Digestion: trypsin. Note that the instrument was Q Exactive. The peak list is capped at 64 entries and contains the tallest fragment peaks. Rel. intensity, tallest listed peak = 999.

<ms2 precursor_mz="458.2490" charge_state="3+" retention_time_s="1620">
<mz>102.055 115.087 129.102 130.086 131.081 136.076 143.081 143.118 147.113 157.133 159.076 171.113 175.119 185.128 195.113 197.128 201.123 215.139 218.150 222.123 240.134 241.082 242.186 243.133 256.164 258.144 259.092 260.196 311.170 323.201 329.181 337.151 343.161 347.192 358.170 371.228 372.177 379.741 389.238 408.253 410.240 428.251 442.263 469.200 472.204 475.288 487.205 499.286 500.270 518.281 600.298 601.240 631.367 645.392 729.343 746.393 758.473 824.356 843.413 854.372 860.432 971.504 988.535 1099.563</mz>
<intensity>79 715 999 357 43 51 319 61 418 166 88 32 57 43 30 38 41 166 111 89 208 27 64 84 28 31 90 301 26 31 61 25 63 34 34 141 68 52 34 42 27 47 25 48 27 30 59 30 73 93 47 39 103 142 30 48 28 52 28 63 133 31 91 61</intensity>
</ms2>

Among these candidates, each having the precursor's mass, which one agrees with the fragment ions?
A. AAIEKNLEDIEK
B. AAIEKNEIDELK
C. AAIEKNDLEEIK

The answer is C, AAIEKNDLEEIK.

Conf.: confident, 99%
Interpreted peaks: 102.055 E immonium, 115.087 a2, 129.102 y1-H2O, 130.086 y1-NH3, 143.081 b2, 147.113 y1, 157.133 int(AI-CO), 185.128 int(AI), 215.139 int(IE-CO), 240.134 int(EK-H2O), 241.082 int(EE-H2O), 242.186 y2-H2O, 243.133 int(IE), 256.164 b3, 258.144 int(EK), 259.092 int(EE), 260.196 y2, 343.161 int(NDL), 358.170 int(KND), 371.228 y3-H2O, 372.177 int(LEE), 389.238 y3, 442.263 int(AIEK), 472.204 int(NDLE), 487.205 int(DLEE), 500.270 y4-H2O, 518.281 y4, 631.367 y5, 746.393 y6, 843.413 y7-NH3, 860.432 y7, 971.504 y8-NH3, 988.535 y8, 1099.563 y9-H2O